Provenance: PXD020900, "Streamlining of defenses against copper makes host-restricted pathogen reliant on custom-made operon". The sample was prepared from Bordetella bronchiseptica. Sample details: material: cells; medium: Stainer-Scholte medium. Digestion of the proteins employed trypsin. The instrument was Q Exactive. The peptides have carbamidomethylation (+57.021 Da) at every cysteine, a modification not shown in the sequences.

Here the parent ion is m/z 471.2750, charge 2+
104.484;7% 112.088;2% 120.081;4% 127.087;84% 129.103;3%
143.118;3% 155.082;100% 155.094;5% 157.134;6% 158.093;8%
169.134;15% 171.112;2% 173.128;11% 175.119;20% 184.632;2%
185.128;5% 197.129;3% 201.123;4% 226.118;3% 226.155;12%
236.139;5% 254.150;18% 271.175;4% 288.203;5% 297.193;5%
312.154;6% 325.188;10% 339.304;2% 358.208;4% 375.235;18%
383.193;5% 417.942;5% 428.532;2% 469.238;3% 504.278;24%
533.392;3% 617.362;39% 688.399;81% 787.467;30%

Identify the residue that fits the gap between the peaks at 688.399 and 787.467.
The gap equals 99.068 and corresponds to valine (V), which has a residue mass of 99.068.

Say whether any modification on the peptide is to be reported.
No, nothing to report.

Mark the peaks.
* 155.08 = b2
* 127.09 = a2
* 688.40 = y6
* 617.36 = y5
* 787.47 = y7
* 504.28 = y4
* 175.12 = y1
* 375.24 = y3
* 254.15 = b3
* 169.13 = int. PV-CO
* 226.16 = a3
* 173.13 = int. SI-CO
* 325.19 = b4
* 158.09 = y1-NH3
* 157.13 = int. AI-CO
* 236.14 = b3-H2O
* 288.20 = y2
* 297.19 = a4
* 185.13 = int. AI
* 201.12 = int. SI
* 358.21 = y3-NH3
* 271.18 = y2-NH3
* 143.12 = int. VA-CO
* 197.13 = int. PV
* 112.09 = imm(R-NH3)
* 171.11 = int. VA

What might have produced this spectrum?
GPVAIESIR
Match probability: 0.99

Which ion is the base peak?
m/z 155.082 represents b2, namely the first 2 residues (GP), charge 1+.

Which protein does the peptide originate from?
Fumarate hydratase class I (L490_3902, A0ABR4RAP3), residues 440 to 448.

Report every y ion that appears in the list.
y1, y2, y3, y4, y5, y6 and y7.